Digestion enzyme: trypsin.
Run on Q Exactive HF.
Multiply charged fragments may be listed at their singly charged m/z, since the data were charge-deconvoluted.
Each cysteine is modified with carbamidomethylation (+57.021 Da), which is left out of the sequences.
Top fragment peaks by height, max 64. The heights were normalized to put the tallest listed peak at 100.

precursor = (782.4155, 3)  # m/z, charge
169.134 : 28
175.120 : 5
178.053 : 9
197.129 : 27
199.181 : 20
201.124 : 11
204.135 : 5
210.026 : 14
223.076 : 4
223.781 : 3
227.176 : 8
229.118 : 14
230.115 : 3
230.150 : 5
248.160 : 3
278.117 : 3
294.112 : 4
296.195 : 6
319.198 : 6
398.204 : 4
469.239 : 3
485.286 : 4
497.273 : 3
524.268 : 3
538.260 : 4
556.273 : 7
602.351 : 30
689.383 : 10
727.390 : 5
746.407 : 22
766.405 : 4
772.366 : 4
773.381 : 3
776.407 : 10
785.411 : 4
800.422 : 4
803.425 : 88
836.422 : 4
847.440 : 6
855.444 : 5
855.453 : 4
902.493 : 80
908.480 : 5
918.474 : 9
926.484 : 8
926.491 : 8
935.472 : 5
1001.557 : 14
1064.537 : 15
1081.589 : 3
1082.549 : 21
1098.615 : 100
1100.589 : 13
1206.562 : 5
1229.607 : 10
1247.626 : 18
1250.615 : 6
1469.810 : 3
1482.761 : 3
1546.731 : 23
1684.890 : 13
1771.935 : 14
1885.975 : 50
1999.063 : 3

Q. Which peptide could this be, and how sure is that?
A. {"VETKPATQASSFPVVGGSPSVATK": 0.99}

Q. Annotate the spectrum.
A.
- 169.134: int PV-CO
- 197.129: int PV
- 201.124: a2
- 229.118: b2
- 230.115: int TQ
- 230.150: y2-H2O
- 248.160: y2
- 296.195: int PVV
- 319.198: y3
- 398.204: int PATQ
- 469.239: int PATQA
- 497.273: int PVVGGS
- 556.273: int PATQAS
- 602.351: y6
- 689.383: y7
- 746.407: y8
- 776.407: p-H2O^3+
- 785.411: y9-H2O
- 800.422: b16^2+
- 803.425: y9
- 855.453: b8
- 902.493: y10
- 908.480: b9-H2O
- 926.491: b9
- 1001.557: y11
- 1081.589: y12-NH3
- 1082.549: b11-H2O
- 1098.615: y12
- 1229.607: b12-H2O
- 1247.626: b12
- 1999.063: y21-NH3